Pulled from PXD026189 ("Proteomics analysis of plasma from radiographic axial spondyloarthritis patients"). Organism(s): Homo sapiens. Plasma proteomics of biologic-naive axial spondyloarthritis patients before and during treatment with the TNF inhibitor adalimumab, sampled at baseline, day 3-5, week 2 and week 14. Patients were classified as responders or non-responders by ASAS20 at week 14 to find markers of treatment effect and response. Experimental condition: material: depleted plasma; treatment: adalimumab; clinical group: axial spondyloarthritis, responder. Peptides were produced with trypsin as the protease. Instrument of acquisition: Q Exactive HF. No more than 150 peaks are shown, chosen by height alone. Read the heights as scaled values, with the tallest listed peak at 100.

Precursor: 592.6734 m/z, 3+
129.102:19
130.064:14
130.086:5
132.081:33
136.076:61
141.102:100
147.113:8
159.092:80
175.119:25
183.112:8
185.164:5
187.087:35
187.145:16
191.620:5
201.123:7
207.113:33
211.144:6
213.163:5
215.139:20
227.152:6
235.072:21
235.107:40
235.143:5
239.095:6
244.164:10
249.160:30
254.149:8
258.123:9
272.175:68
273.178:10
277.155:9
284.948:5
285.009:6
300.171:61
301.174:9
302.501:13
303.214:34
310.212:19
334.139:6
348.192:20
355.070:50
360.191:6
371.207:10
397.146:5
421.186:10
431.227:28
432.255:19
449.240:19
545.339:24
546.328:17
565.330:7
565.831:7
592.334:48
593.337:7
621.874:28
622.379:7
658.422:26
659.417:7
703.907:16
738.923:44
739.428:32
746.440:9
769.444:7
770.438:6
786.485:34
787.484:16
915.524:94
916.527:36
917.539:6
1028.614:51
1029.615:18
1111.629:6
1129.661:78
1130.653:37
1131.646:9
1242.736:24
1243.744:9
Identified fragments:
y1 +R 175.119
y2 +K 303.214
y3 +E 432.255
y4 +L 545.339
y5 +L 658.422
y6 +Q 786.485
y7 +E 915.524
y8 +I 1028.614
y9 +T 1129.661
y9²⁺ 565.330
y10 +L 1242.736
y10²⁺ 621.874
y12²⁺ +AY 738.923
b2 +LW 300.171
b3 +A 371.207
y6-NH3 769.444
y9-H2O 1111.629
a2 272.175
internal-LT-CO 187.145
internal-AY-CO 207.113
internal-LT 215.139
internal-AY 235.107
internal-YL-CO 249.160
internal-WA 258.123
internal-YL 277.155
internal-AYL 348.192
internal-WAY 421.186
internal-AYLT 449.240
imm Y 136.076
imm W 159.092
a2 M+1 273.178
b2 M+1 301.174
y9²⁺ M+1 565.831
y10²⁺ M+1 622.379
y12²⁺ M+1 739.428
y6 M+1 787.484
y7 M+1 916.527
y8 M+1 1029.615
y10 M+1 1243.744
Peptide: LWAYLTIEQLLEKR
Certainty: 0.99
Precursor mass error: +0.1 ppm; Intensity explained: 65%; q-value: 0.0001; Protein: Inter-alpha-trypsin inhibitor heavy chain H3 (ITIH3, Q06033); Position in protein: 557-570; Species: Homo sapiens